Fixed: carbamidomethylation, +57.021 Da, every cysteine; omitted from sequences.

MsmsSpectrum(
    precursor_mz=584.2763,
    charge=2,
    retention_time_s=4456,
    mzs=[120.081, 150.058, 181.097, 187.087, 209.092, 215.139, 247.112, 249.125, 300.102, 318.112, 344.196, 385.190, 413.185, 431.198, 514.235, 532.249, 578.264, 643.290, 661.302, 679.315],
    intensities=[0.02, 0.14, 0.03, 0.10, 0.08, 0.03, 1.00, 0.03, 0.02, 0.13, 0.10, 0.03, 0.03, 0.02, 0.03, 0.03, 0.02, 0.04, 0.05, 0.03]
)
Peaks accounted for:
150.058 → y1 +M
247.112 → y2 +P
318.112 → b3 +EGM
431.198 → b4 +I
578.264 → b5 +F
679.315 → b6 +T
300.102 → b3-H2O
413.185 → b4-H2O
661.302 → b6-H2O
215.139 → TI internal
249.125 → FT internal
120.081 → immonium F
Best hit: EGMIFTIEPM, confident, 99%
Modified residues: none; Theoretical neutral mass: 1166.5352 Da; Precursor error: +2.5 ppm; Matched intensity: 78%; Bonds covered: 6 of 9; Neutral mass: 1166.538 Da; Termini: one end was not made by the enzyme; Stretches of unproven order: E1-M3, I7-E8

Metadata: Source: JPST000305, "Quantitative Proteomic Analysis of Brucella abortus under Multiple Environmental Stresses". Sample organism: Brucella abortus. Digestion enzyme: trypsin. Run on Q Exactive.